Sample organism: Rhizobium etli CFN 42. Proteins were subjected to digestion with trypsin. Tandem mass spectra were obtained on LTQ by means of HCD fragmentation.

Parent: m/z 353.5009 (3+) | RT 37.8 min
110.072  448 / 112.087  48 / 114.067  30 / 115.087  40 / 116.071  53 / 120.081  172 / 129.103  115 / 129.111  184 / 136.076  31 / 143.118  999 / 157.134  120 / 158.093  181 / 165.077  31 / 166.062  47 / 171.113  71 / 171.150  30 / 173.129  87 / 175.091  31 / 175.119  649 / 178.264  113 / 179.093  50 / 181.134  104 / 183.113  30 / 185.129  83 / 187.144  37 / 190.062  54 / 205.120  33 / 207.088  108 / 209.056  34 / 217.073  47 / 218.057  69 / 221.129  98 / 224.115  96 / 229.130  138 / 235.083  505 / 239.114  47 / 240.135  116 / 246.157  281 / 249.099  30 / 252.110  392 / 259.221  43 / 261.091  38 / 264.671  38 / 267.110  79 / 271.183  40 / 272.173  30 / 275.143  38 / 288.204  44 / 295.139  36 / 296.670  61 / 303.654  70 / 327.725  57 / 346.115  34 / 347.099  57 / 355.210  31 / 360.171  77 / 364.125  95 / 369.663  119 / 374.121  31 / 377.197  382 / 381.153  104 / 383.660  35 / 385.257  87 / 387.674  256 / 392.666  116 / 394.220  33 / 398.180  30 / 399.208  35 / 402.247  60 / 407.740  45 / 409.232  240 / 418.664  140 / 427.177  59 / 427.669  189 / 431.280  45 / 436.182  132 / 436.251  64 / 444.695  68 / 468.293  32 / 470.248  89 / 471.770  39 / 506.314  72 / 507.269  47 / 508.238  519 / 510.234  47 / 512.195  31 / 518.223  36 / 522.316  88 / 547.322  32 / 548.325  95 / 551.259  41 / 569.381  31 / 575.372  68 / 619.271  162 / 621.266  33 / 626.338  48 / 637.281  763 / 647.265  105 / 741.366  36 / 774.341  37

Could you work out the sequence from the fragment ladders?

Taking the precursor at m/z 353.5009 with its charge of 3+, we get a neutral mass of 1057.481 Da.

Here is the y series, read from the C-terminus and starting from water plus a proton (19.018):
y1 175.119: +156.101 = R
y2 246.157: +71.038 = A
y3 377.197: +131.040 = M
y4 508.238: +131.041 = M
y5 637.281: +129.043 = E
y6 774.341: +137.060 = H
From the last y ion to the intact peptide (MH+): 284.15 = possibly F + H, or Q + R (order not shown)

We read the b series from the N-terminus, starting from a proton (1.007):
b2 171.113: +170.106 = possibly A + V, or G + L/I (order not shown)
b? 551.259: +380.146 = a gap, not read here

b 171.113 plus y 774.341 differs from the neutral mass plus two protons by 114.04 = N

From these steps alone: [170.106]NHEMMAR.

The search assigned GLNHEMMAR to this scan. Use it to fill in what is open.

170.106: GL, 170.106 by calculation
Peptide mass: 1057.480 Da (calculated).

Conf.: high
Labelled peaks:
m/z 110.072: H immonium
m/z 112.087: R-NH3 immonium
m/z 143.118: a2
m/z 158.093: y1-NH3
m/z 171.113: b2
m/z 175.119: y1
m/z 224.115: internal NH-CO
m/z 229.130: y2-NH3
m/z 239.114: internal HE-CO
m/z 246.157: y2
m/z 249.099: internal HE-H2O
m/z 252.110: internal NH
m/z 261.091: internal EM
m/z 267.110: internal HE
m/z 360.171: y3-NH3
m/z 377.197: y3
m/z 381.153: internal NHE
m/z 387.674: y6^2
m/z 436.182: y7-NH3^2
m/z 444.695: y7^2
m/z 508.238: y4
m/z 512.195: internal NHEM
m/z 551.259: b5
m/z 619.271: y5-H2O
m/z 637.281: y5
m/z 774.341: y6